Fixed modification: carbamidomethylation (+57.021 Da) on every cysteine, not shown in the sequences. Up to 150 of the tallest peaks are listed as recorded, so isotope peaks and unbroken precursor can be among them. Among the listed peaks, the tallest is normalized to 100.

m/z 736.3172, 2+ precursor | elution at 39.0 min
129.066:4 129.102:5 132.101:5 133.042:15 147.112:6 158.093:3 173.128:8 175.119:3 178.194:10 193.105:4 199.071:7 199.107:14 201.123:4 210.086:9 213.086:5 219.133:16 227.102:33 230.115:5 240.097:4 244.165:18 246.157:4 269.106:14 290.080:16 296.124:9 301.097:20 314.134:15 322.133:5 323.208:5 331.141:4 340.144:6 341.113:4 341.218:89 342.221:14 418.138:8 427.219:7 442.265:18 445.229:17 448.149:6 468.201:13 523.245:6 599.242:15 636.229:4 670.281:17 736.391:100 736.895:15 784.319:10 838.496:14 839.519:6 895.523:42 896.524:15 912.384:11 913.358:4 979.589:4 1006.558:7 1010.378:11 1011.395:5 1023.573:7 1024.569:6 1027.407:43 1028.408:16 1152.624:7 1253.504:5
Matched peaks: 132.101 y1 +I | 219.133 y2 +S | 445.229 y4 +PE | 269.106 b2 +HM | 340.144 b3 +A | 468.201 b4 +Q | 599.242 b5 +M | 670.281 b6 +A | 784.319 b7 +N | 912.384 b8 +Q | 1027.407 b9 +D | 1253.504 b11 +PE | 201.123 y2-18 | 427.219 y4-18 | 322.133 b3-18 | 1010.378 b9-17 | 296.124 int. PES-18 | 314.134 int. PES | 331.141 int. MAQ | 1028.408 b9 iso1
Proposed sequence: HMAQMANQDPESI
Match confidence: 0.99
Also possible: none
Modified residues: none
Elemental formula: C59H94N18O22S2
Precursor error: -2.2 ppm
Intensity explained: 30%
Protein's organism: Homo sapiens
Measured neutral mass: 1470.620 Da
Specificity: one end was not made by the enzyme
Order not shown by the fragments: H1-M2, P10-E11

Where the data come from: The sample was obtained from Homo sapiens. Sample conditions: material: retinal pigment epithelium, organelle-enriched fraction; clinical group: early AMD (Minnesota Grading System stage 2). Cleaved with trypsin. Measurements were performed with Orbitrap Fusion Lumos as the instrument.